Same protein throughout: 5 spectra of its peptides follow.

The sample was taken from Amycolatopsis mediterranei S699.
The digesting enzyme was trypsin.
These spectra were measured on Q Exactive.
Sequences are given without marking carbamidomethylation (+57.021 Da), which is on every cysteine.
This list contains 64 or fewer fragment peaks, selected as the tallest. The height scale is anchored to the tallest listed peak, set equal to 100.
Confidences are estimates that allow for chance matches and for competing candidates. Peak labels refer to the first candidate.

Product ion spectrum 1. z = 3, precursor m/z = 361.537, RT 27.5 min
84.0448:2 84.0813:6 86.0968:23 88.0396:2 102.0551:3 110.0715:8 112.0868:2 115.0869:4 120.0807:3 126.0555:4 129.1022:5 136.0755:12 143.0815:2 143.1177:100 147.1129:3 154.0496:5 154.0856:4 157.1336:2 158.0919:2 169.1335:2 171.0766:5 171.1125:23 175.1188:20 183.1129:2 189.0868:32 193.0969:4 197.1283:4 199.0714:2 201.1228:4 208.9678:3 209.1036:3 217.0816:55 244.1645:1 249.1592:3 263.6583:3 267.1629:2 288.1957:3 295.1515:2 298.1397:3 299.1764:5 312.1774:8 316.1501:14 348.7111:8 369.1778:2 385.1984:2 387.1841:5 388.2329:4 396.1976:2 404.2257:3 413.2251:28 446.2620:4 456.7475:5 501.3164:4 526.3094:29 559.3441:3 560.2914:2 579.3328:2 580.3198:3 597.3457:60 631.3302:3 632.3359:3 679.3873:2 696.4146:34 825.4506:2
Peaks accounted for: 175.1188 [y1], 312.1774 [y2], 413.2251 [y3], 526.3094 [y4], 263.6583 [y4(2+)], 597.3457 [y5], 299.1764 [y5(2+)], 696.4146 [y6], 348.7111 [y6(2+)], 825.4506 [y7], 456.7475 [y8(2+)], 171.1125 [b2], 387.1841 [b4], 158.0919 [y1-NH3], 295.1515 [y2-NH3], 396.1976 [y3-NH3], 579.3328 [y5-H2O], 580.3198 [y5-NH3], 679.3873 [y6-NH3], 404.2257 [y7-H2O(2+)], 369.1778 [b4-H2O], 143.1177 [a2], 189.0868 [internal-SE-CO], 199.0714 [internal-SE-H2O], 217.0816 [internal-SE], 298.1397 [internal-VSE-H2O], 316.1501 [internal-VSE], 84.0448 [imm. E-H2O], 86.0968 [imm. L/I], 102.0551 [imm. E], 110.0715 [imm. H], 112.0868 [imm. R-NH3]
Ranked matches:
- AVSEVALTHR	0.99

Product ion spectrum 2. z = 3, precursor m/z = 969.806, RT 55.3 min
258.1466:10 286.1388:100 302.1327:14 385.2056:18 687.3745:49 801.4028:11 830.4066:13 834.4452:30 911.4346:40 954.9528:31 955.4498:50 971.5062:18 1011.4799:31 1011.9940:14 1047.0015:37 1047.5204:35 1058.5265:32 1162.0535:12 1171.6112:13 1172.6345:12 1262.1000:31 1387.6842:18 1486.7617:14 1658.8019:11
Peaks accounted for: 687.3745 [y7], 834.4452 [y8], 971.5062 [y9], 1058.5265 [y10], 1171.6112 [y11], 1387.6842 [y13], 1486.7617 [y14], 801.4028 [y15(2+)], 1658.8019 [y16], 911.4346 [y17(2+)], 954.9528 [y18(2+)], 1011.4799 [y19(2+)], 1047.0015 [y20(2+)], 1162.0535 [y22(2+)], 1262.1000 [y24(2+)], 286.1388 [b3], 385.2056 [b4], 258.1466 [a3], 302.1327 [internal-AET], 955.4498 [y18(2+)+i]
Ranked matches:
- DGLVAETEALSYGDVTDLSHFGGAVIDR	0.99

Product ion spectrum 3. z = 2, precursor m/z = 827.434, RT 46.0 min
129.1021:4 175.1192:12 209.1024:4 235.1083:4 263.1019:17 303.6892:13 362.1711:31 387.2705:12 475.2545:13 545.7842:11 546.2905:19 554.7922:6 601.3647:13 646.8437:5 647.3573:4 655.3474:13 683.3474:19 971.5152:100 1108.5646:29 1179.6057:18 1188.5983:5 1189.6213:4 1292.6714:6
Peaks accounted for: 175.1192 [y1], 387.2705 [y3], 601.3647 [y5], 971.5152 [y9], 1108.5646 [y10], 554.7922 [y10(2+)], 1179.6057 [y11], 1292.6714 [y12], 646.8437 [y12(2+)], 263.1019 [b2], 362.1711 [b3], 475.2545 [b4], 546.2905 [b5], 683.3474 [b6], 545.7842 [y10-H2O(2+)], 235.1083 [a2], 209.1024 [internal-AH]
Ranked matches:
- DFVLAHPSADVDVLR	0.99

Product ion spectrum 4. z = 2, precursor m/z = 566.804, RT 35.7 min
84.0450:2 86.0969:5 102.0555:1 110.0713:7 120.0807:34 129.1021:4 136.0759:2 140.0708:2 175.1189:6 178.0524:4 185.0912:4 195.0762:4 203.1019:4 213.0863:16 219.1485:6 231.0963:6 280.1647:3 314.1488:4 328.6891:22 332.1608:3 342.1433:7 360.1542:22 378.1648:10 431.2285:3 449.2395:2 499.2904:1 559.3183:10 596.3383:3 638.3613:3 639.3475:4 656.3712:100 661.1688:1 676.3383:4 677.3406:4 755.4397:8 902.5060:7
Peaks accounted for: 175.1189 [y1], 559.3183 [y5], 280.1647 [y5(2+)], 656.3712 [y6], 328.6891 [y6(2+)], 755.4397 [y7], 902.5060 [y8], 231.0963 [b2], 378.1648 [b3], 638.3613 [y6-H2O], 639.3475 [y6-NH3], 213.0863 [b2-H2O], 360.1542 [b3-H2O], 102.0555 [a1], 203.1019 [a2], 84.0450 [imm. E-H2O], 120.0807 [imm. F]
Ranked matches:
- ETFVPPTSVR	0.99

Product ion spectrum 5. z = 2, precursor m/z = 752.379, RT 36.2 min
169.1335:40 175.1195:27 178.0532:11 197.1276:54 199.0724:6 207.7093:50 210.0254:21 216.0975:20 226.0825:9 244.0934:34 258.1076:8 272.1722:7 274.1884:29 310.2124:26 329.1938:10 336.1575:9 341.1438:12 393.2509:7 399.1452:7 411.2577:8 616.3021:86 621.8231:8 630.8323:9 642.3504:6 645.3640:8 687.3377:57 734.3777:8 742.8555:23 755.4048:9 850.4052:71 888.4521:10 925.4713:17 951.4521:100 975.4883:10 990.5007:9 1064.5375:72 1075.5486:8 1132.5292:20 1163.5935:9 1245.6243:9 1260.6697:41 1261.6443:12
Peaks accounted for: 175.1195 [y1], 616.3021 [y6], 687.3377 [y7], 850.4052 [y8], 951.4521 [y9], 1064.5375 [y10], 1163.5935 [y11], 1260.6697 [y12], 630.8323 [y12(2+)], 244.0934 [b2], 341.1438 [b3], 888.4521 [b8], 621.8231 [y12-H2O(2+)], 226.0825 [b2-H2O], 216.0975 [a2], 169.1335 [internal-PV-CO], 197.1276 [internal-PV], 310.2124 [internal-PVL], 336.1575 [internal-TYA], 411.2577 [internal-PVLT], 645.3640 [internal-PVLTYA]
Ranked matches:
- NEPVLTYAPGSAER	0.99

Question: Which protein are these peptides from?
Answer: L-glutamate gamma-semialdehyde dehydrogenase (RAM_13525, A0A9R0NV43).

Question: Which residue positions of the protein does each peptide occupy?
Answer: NEPVLTYAPGSAER (12-25), AVSEVALTHR (248-257), DFVLAHPSADVDVLR (299-313), DGLVAETEALSYGDVTDLSHFGGAVIDR (346-373), ETFVPPTSVR (528-537).

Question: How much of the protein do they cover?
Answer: 77/542 residues (14%).